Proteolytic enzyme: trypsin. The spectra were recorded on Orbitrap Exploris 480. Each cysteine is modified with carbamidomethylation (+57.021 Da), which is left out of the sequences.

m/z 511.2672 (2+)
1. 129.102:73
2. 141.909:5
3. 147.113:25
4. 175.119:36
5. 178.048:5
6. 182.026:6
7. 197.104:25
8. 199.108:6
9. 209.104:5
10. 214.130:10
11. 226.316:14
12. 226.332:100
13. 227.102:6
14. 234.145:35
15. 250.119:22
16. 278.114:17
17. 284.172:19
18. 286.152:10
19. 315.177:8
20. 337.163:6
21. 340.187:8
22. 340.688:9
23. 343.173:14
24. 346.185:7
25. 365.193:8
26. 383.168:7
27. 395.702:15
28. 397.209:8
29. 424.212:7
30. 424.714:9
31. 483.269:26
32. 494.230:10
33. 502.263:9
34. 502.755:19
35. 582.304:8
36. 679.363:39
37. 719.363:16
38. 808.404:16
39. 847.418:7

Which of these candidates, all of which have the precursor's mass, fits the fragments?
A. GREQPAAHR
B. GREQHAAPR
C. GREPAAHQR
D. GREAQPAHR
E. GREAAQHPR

C fits best. b and y ions with a match: 8 for A, 8 for B, 10 for C, 8 for D and 8 for E.

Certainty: 99%
Annotated peaks: 175.119: y1, 197.104: b2-NH3, 214.130: b2, 286.152: y2-NH3, 315.177: a3, 337.163: internal-AHQ, 340.187: y6++, 343.173: b3, 395.702: y7-H2O++, 424.212: b8++, 494.230: b5-NH3, 502.263: parent-H2O++, 502.755: parent-NH3++, 582.304: b6, 679.363: y6, 719.363: b7, 808.404: y7, 847.418: b8